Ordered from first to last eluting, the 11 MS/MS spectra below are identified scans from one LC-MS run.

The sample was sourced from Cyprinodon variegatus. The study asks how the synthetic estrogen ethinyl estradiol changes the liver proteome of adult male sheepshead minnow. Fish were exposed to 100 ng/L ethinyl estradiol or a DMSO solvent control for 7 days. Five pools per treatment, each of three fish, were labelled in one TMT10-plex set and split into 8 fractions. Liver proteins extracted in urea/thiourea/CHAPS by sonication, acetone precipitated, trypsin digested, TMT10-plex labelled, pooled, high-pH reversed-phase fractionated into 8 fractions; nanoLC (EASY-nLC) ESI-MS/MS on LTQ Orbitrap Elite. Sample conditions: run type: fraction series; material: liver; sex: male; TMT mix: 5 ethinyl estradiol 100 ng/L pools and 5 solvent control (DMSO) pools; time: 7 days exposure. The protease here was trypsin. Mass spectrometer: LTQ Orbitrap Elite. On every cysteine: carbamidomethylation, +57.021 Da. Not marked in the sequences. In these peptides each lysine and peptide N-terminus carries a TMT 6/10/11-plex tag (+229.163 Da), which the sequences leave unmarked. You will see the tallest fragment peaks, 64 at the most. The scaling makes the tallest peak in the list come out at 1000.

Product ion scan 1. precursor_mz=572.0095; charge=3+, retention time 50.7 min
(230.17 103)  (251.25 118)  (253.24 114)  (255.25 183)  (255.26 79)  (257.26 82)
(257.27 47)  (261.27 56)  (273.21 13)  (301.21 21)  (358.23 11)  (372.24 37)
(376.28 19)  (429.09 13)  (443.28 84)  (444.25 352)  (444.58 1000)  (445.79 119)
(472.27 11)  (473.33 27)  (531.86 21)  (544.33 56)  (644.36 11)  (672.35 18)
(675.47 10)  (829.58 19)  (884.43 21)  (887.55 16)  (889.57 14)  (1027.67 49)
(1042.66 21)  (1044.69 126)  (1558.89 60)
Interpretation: QNAEPDKPK
Estimated confidence: 0.90
Modifications: only the fixed ones | Formula: C67[13C]12H131N16[15N]3O22
Annotation: 230.17 [tag ion], 473.33 [y2+], 1042.66 [y5+], 884.43 [b6+], 376.28 [y1+], 672.35 [b4+], 472.27 [b2+], 644.36 [a4+], 358.23 [b1+]

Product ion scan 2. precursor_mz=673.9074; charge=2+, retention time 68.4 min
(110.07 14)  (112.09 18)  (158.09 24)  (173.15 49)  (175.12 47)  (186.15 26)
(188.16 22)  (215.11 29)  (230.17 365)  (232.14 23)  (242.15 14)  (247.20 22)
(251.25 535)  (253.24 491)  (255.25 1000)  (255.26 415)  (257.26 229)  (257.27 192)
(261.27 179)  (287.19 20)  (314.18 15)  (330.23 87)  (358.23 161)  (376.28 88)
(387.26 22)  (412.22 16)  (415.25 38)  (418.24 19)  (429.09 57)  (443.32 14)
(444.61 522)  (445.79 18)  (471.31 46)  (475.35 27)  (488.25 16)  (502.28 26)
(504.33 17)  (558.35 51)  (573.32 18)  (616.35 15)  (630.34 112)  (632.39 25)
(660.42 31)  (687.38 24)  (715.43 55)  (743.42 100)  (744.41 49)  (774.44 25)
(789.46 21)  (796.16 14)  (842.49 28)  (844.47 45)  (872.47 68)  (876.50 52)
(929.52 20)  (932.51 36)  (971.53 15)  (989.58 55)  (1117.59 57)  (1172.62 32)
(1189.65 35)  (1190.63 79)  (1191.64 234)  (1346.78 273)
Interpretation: QLSEGQVK
Estimated confidence: 0.90
Modifications: only the fixed ones | Formula: C53[13C]8H105N13[15N]2O18
Annotation: 230.17 [tag ion], 358.23 [b1+], 376.28 [y1+], 330.23 [a1+], 872.47 [b6+], 989.58 [y7+], 876.50 [y6+], 558.35 [b3+], 744.41 [b5+], 471.31 [b2+], 844.47 [a6+], 660.42 [y4+], 475.35 [y2+], 687.38 [b4+], 789.46 [y5+], 971.53 [b7+], 443.32 [a2+]
Likely also present: GQSAGIVSSVGR (2+), giving 175.12 [y1+], 232.14 [y2+], 415.25 [b2+], 418.24 [y4+], 502.28 [b3+], 573.32 [b4+], 630.34 [b5+], 743.42 [b6+], 774.44 [y8+], 842.49 [b7+], 929.52 [b8+]

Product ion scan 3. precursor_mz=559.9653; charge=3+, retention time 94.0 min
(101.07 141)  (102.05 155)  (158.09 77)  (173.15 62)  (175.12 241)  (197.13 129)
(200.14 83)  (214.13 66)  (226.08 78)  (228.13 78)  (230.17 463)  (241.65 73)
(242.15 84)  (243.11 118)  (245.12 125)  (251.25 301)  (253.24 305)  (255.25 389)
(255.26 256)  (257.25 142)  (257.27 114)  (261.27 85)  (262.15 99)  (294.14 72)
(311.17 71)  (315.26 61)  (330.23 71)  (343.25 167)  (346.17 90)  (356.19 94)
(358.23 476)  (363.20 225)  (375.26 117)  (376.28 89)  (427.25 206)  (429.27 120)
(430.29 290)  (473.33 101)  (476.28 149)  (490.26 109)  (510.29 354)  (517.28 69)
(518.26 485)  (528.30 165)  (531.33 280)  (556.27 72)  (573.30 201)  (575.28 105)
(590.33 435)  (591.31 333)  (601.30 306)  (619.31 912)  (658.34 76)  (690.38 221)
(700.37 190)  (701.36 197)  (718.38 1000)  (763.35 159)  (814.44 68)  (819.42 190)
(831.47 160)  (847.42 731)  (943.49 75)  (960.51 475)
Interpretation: QCTVEIQNLTSR
Estimated confidence: 0.99
Modifications: only the fixed ones | Formula: C66[13C]4H121N20[15N]O24S
Annotation: 718.38 [b4+], 619.31 [b3+], 847.42 [b5+], 518.26 [b2+], 358.23 [b1+], 960.51 [b6+], 230.17 [tag ion], 590.33 [y5+], 591.31 [a3+], 601.30 [b3-H2O+], 175.12 [y1+], 363.20 [y3+], 690.38 [a4+], 573.30 [y5-NH3+], 819.42 [a5+], 700.37 [b4-H2O+], 831.47 [y7+], 102.05 [immonium E], 476.28 [y4+], 101.07 [immonium Q], 245.12 [y2-NH3+], 243.11 [int QN], 490.26 [a2+], 262.15 [y2+], 356.19 [int IQN], 346.17 [y3-NH3+], 242.15 [int IQ], 200.14 [int NL-CO], 228.13 [int NL], 158.09 [y1-NH3+], 330.23 [a1+], 814.44 [y7-NH3+]

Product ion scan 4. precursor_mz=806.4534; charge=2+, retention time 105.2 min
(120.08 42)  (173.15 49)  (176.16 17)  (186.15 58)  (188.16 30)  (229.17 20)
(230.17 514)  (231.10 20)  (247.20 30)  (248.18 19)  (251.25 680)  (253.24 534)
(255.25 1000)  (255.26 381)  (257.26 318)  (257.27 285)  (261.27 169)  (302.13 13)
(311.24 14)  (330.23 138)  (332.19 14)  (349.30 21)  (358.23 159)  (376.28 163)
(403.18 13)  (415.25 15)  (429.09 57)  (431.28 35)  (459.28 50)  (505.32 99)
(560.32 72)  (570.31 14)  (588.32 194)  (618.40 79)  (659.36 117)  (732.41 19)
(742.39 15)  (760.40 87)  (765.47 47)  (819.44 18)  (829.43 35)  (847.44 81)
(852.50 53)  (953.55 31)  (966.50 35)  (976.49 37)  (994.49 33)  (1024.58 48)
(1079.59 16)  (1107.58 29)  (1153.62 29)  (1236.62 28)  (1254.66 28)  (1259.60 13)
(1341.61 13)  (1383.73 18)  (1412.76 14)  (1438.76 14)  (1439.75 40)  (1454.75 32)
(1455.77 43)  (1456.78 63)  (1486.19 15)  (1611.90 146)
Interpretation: QTEATSFLEK
Estimated confidence: 0.99
Modifications: only the fixed ones | Formula: C66[13C]8H120N14[15N]2O23
Annotation: 230.17 [tag ion], 588.32 [b3+], 376.28 [y1+], 358.23 [b1+], 1611.90 [precursor+], 330.23 [a1+], 659.36 [b4+], 505.32 [y2+], 760.40 [b5+], 847.44 [b6+], 618.40 [y3+], 560.32 [a3+], 852.50 [y5+], 459.28 [b2+], 1024.58 [y7+], 765.47 [y4+], 120.08 [immonium F], 976.49 [b7-H2O+], 829.43 [b6-H2O+], 431.28 [a2+], 994.49 [b7+], 953.55 [y6+], 1107.58 [b8+], 1153.62 [y8+], 1254.66 [y9+], 1236.62 [b9+], 732.41 [a5+], 819.44 [a6+], 1079.59 [a8+], 742.39 [b5-H2O+], 570.31 [b3-H2O+], 403.18 [int TEAT], 302.13 [int TEA]

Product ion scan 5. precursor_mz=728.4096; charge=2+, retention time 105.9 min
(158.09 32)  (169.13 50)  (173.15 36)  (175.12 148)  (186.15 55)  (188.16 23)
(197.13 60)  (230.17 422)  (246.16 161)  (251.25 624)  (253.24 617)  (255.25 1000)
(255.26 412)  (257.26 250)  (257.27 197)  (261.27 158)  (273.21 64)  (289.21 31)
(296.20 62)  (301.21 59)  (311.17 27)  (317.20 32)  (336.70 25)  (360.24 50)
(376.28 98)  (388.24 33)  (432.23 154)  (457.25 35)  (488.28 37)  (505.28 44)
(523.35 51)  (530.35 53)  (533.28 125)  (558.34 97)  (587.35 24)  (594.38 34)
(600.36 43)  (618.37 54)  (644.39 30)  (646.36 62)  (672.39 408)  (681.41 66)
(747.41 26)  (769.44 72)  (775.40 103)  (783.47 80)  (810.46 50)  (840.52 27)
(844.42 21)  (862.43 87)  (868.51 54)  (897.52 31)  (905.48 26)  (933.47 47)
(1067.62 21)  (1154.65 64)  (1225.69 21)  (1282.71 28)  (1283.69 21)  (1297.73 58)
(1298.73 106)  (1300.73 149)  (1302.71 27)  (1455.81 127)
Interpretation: SDTIESAFK
Estimated confidence: 0.90
Modifications: only the fixed ones | Formula: C59[13C]8H108N12[15N]2O21
Annotation: 230.17 [tag ion], 432.23 [b2+], 1455.81 [precursor+], 533.28 [b3+], 775.40 [b5+], 376.28 [y1+], 862.43 [b6+], 681.41 [y4+], 646.36 [b4+], 618.37 [a4+], 523.35 [y2+], 810.46 [y5+], 933.47 [b7+], 505.28 [a3+], 594.38 [y3+], 317.20 [b1+], 289.21 [a1+], 747.41 [a5+], 905.48 [a7+], 844.42 [b6-H2O+]
Likely also present: ASGLNPVVLEAR (2+), giving 175.12 [y1+], 246.16 [y2+], 388.24 [b2+], 488.28 [y4+], 558.34 [b4+], 587.35 [y5+], 672.39 [b5+], 769.44 [b6+], 783.47 [y7+], 868.51 [b7+], 897.52 [y8+], 1067.62 [y10+], 1154.65 [y11+]

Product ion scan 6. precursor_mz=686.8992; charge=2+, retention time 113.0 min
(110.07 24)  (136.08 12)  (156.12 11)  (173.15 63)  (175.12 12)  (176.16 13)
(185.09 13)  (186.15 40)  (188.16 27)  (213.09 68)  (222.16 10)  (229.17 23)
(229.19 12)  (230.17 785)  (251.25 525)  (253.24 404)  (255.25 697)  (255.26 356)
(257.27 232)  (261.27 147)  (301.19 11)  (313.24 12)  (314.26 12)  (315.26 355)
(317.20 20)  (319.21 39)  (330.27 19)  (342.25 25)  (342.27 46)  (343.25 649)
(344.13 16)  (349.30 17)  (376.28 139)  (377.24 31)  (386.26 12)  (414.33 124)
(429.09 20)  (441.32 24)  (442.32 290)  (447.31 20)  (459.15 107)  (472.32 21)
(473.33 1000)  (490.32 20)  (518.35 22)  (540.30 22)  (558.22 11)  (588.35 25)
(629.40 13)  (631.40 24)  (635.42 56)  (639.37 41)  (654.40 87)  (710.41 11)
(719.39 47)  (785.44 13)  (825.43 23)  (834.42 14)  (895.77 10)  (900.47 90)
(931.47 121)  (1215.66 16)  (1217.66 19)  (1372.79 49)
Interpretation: LVPDMDPK
Estimated confidence: 0.99
Modifications: only the fixed ones | Formula: C56[13C]8H107N11[15N]2O17S
Annotation: 473.33 [y2+], 230.17 [tag ion], 343.25 [b1+], 315.26 [a1+], 442.32 [b2+], 376.28 [y1+], 414.33 [a2+], 931.47 [y6+], 459.15 [int PDMD], 900.47 [b6+], 654.40 [b4+], 213.09 [int PD], 1372.79 [precursor+], 719.39 [y4+], 588.35 [y3+], 344.13 [int PDM], 834.42 [y5+], 185.09 [int PD-CO], 785.44 [b5+]
Likely also present: FYVADTASEAQEAAK (3+), giving 447.31 [y2+], 518.35 [y3+], 540.30 [b2+], 639.37 [b3+], 710.41 [b4+], 825.43 [b5+]

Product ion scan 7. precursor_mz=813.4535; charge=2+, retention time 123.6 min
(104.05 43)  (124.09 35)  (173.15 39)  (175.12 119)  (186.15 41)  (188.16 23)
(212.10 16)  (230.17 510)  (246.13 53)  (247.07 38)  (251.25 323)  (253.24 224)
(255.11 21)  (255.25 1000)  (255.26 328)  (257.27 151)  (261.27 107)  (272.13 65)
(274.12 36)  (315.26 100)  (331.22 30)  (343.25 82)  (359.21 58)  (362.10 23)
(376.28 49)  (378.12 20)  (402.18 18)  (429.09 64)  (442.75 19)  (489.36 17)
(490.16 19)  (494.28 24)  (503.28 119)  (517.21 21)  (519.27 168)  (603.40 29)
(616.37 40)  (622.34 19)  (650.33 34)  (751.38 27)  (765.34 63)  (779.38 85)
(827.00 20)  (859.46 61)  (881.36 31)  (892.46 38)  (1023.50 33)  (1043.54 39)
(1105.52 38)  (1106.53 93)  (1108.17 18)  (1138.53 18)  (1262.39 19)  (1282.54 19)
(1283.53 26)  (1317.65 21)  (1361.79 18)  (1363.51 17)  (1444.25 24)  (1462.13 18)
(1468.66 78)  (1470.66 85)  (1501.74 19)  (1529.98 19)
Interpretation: EYQELMNIK
Estimated confidence: 0.90
Modifications: only the fixed ones | Formula: C67[13C]8H122N14[15N]2O21S
Annotation: 230.17 [tag ion], 779.38 [b4+], 359.21 [b1+], 376.28 [y1+], 104.05 [immonium M], 892.46 [b5+], 650.33 [b3+], 1023.50 [b6+], 331.22 [a1+], 603.40 [y3+], 751.38 [a4+], 494.28 [a2+], 622.34 [a3+], 489.36 [y2+]
Likely also present: ICIQDMDMVNR (2+), giving 175.12 [y1+], 503.28 [b2+], 519.27 [y4+], 616.37 [b3+], 765.34 [y6+], 859.46 [b5+], 1105.52 [b7+]

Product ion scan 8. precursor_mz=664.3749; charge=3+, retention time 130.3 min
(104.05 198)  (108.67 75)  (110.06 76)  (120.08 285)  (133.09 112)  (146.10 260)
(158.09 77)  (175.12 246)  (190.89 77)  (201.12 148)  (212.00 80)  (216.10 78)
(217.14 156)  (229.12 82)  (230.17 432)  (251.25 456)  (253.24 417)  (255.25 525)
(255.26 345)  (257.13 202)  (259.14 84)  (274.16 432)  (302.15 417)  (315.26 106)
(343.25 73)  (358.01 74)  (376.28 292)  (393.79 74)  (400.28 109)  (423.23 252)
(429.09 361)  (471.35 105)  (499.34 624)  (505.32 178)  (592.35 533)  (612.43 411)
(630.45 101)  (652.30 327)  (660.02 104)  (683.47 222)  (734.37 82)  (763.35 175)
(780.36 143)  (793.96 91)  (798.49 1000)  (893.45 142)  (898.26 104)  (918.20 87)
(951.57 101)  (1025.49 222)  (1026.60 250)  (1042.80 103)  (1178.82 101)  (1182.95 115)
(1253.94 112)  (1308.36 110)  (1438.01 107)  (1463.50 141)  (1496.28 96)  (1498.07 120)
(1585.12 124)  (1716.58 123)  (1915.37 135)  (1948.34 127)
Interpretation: IGVIADLDTNSASEK
Estimated confidence: 0.99
Modifications: only the fixed ones | Formula: C80[13C]8H149N19[15N]2O30
Annotation: 798.49 [b6+], 499.34 [b3+], 592.35 [y3+], 230.17 [tag ion], 612.43 [b4+], 376.28 [y1+], 1026.60 [b8+], 683.47 [b5+], 505.32 [y2+], 400.28 [b2+], 315.26 [a1+], 471.35 [a3+], 343.25 [b1+]

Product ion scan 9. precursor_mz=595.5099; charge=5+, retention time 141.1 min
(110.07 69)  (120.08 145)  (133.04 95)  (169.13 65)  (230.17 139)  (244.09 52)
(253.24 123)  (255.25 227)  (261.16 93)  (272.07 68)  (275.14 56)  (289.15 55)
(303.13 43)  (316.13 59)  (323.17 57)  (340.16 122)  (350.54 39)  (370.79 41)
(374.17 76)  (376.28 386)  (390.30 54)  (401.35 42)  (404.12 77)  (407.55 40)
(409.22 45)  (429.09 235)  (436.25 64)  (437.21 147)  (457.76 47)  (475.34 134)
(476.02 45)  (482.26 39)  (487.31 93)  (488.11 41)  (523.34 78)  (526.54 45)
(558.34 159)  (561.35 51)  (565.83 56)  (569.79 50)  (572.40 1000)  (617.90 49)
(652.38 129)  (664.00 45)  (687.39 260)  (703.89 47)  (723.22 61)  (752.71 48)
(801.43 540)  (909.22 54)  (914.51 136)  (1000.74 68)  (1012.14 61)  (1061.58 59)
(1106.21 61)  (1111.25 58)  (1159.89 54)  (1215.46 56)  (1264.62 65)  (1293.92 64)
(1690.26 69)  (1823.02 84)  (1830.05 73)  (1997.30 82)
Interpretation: VGTAENIFVECQDCPPAGNIPVK
Estimated confidence: 0.90
Modifications: only the fixed ones | Formula: C124[13C]8H211N31[15N]2O40S2
Annotation: 572.40 [y3+], 801.43 [b6+], 376.28 [y1+], 687.39 [b5+], 558.34 [b4+], 437.21 [int PPAGN], 120.08 [immonium F], 230.17 [tag ion], 914.51 [b7+], 475.34 [y2+], 340.16 [int PAGN], 133.04 [immonium C(cam)], 487.31 [b3+], 261.16 [int IF], 404.12 [int CQD], 1061.58 [b8+], 323.17 [int PPAG], 244.09 [int EN], 561.35 [y9++]

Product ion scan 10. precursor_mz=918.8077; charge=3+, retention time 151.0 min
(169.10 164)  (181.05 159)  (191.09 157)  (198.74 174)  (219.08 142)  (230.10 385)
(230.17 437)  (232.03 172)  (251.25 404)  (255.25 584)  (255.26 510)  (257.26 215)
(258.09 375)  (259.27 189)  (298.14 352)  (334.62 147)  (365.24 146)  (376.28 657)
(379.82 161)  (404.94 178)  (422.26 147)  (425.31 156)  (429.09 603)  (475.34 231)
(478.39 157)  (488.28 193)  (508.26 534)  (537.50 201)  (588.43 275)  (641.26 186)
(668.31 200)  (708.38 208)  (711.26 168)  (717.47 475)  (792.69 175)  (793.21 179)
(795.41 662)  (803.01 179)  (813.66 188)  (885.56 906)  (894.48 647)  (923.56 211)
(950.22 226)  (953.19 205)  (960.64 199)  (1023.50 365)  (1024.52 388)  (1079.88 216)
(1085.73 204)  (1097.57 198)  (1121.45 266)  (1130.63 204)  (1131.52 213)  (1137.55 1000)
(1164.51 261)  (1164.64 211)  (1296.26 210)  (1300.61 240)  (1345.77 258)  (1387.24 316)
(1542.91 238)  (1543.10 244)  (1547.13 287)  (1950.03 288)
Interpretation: YDLSSVEGGIM(ox)AGSPCPAELVK
Estimated confidence: 0.99
Modifications: oxidation on M11 | Formula: C114[13C]8H198N26[15N]2O39S2
Annotation: 1137.55 [b9+], 885.56 [y6+], 795.41 [b5+], 376.28 [y1+], 894.48 [b6+], 508.26 [b2+], 717.47 [y4+], 230.17 [tag ion], 298.14 [int PAE], 588.43 [y3+], 475.34 [y2+], 708.38 [b4+], 668.31 [int PCPAEL], 365.24 [a1+]

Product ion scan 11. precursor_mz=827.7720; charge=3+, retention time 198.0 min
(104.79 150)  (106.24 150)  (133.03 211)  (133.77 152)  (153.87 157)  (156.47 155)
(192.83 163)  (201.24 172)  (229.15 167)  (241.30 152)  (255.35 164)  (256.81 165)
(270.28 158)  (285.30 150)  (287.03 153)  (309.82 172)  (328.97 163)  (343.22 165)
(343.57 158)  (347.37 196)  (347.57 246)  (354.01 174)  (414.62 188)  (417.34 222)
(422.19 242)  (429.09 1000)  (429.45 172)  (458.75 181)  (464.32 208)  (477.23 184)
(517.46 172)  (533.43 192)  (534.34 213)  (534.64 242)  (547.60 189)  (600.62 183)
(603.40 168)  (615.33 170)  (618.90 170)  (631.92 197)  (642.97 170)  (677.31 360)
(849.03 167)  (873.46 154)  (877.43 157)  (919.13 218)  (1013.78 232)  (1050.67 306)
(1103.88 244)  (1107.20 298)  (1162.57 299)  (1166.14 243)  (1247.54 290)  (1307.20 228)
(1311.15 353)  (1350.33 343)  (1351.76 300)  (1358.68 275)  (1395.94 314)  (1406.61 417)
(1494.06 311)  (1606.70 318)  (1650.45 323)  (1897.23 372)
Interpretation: ADCTLSIGDEDLLALMTGK
Estimated confidence: 0.90
Modifications: only the fixed ones | Formula: C100[13C]8H183N23[15N]2O36S2
Annotation: 677.31 [b4+], 1162.57 [b9+], 534.34 [y3+], 877.43 [b6+]